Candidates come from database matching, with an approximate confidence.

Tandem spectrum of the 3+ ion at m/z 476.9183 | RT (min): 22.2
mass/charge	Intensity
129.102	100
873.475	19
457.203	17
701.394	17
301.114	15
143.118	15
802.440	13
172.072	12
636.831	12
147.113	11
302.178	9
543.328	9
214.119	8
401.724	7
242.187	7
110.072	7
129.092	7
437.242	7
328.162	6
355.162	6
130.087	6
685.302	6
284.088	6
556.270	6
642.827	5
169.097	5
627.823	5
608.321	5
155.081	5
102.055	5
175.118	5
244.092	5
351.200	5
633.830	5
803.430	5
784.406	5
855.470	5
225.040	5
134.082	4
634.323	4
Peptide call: (+57.02)-VGNEVATGTGPNKK
Probability: 90%
Chemical formula: C59H101N19O22; Precursor error: -2.6 ppm; Intensity explained: 74%; Bond coverage: 9 of 13; Protein: Double-stranded RNA-binding protein Staufen homolog 2 (STAU2, Q9NUL3); Protein's organism: Homo sapiens; Neutral mass: 1427.733 Da
Identified fragments: imm(E) 102.055, a1 129.102, y1-NH3 130.087, y1 147.113, GP internal 155.081, GN internal 172.072, b2 214.119, NE internal 244.092, GNE internal 301.114, b3 328.162, y7++ 351.200, y8++ 401.724, y9++ 437.242, b4 457.203, y5 543.328, b5 556.270, y12++ 608.321, y13-H2O++ 627.823, y13++ 636.831, y7 701.394, y8 802.440, y9-H2O 855.470, y9 873.475

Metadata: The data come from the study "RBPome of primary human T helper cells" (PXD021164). The sample was prepared from Homo sapiens. The study maps RNA-binding proteins (the RBPome) of primary T helper cells by UV crosslinking followed by oligo-dT RNA interactome capture and orthogonal organic phase separation. This human RNA interactome capture subset compares UV-crosslinked with non-crosslinked CD4+ T cell blasts cultured under TH0 conditions from separate donors, plus one induced regulatory T cell sample. Sample details: material: CD4+ T helper cells (TH0 culture); treatment: UV crosslinking; extract: oligo-dT RNA interactome capture eluate, RNase treated. Digestion of the proteins employed trypsin. The measurements used Q Exactive HF as the mass spectrometer and HCD for fragmentation.